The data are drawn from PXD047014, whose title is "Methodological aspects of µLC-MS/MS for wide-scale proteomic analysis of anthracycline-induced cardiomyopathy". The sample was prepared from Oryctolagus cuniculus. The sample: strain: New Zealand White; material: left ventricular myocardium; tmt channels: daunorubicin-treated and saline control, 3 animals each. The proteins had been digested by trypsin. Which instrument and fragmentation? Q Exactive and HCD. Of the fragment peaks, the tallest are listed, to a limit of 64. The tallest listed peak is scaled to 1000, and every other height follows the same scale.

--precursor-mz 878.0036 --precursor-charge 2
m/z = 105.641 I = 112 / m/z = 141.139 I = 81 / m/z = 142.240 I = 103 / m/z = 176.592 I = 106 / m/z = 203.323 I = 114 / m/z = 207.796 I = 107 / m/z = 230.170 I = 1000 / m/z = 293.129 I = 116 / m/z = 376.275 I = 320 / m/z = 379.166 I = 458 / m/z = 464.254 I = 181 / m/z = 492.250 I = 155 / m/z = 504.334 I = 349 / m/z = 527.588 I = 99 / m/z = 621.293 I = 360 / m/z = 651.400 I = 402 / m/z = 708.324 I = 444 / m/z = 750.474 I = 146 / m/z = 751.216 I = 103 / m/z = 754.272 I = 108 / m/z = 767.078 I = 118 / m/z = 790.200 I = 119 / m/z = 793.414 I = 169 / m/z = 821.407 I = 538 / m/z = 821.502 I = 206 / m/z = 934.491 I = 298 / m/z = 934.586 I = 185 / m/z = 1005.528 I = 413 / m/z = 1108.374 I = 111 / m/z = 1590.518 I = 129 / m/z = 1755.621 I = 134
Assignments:
230.170,tag ion
376.275,y1
379.166,b1
464.254,a2
492.250,b2
504.334,y2
621.293,b3
651.400,y3
708.324,b4
750.474,y4
793.414,a5
821.407,b5
821.502,y5
934.491,b6
934.586,y6
1005.528,b7
Top hit: [TMT6plex]-C[Methylthio]IESLIAVFQK[TMT6plex]
Match confidence: high
Other possibilities: none in contention
PTMs: a TMT 6/10/11-plex tag on the N-terminus, methylthio (MMTS) blocking on C1 and a TMT 6/10/11-plex tag on K11
Chemical formula: C74[13C]8H137N15[15N]2O20S2
Precursor mass error: +2.9 ppm
Intensity explained: 77%
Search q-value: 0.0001
Measured neutral mass: 1753.993 Da
Stretches of unproven order: none